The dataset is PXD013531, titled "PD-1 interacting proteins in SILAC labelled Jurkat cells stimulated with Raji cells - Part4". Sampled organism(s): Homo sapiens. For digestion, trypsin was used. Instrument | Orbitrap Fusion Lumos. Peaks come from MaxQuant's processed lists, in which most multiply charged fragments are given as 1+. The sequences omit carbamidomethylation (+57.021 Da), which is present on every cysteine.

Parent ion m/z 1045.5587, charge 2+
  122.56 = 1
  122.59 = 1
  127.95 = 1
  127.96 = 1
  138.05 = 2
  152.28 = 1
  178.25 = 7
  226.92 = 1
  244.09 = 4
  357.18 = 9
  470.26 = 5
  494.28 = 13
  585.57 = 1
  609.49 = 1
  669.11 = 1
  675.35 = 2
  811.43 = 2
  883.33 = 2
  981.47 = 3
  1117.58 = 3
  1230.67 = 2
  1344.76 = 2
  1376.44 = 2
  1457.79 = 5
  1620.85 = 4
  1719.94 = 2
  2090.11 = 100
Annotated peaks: b(2) 244.09, b(3) 357.18, b(4) 470.26, y(4) 494.28, y(8) 981.47, y(9) 1117.58, y(10) 1230.67, y(12) 1457.79, y(13) 1620.85, precursor 2090.11
Putative peptide: DQLIYNLLK[Label:13C(6)15N(2)]EEQTPQNK[Label:13C(6)15N(2)] (0.99)
Mods: a heavy SILAC label on K9 and a heavy SILAC label on K17 | Formula: C79[13C]12H148N20[15N]4O31 | Monoisotopic mass: 2089.1026 Da | Share of listed intensity explained: 83% | Backbone bonds with an ion: 8 of 16 | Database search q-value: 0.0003 | Protein: L-lactate dehydrogenase A chain (LDHA, P00338) | Taxon: Homo sapiens | Residues the ladder does not order: D1-Q2, N6-L7, E10-T13, P14-K17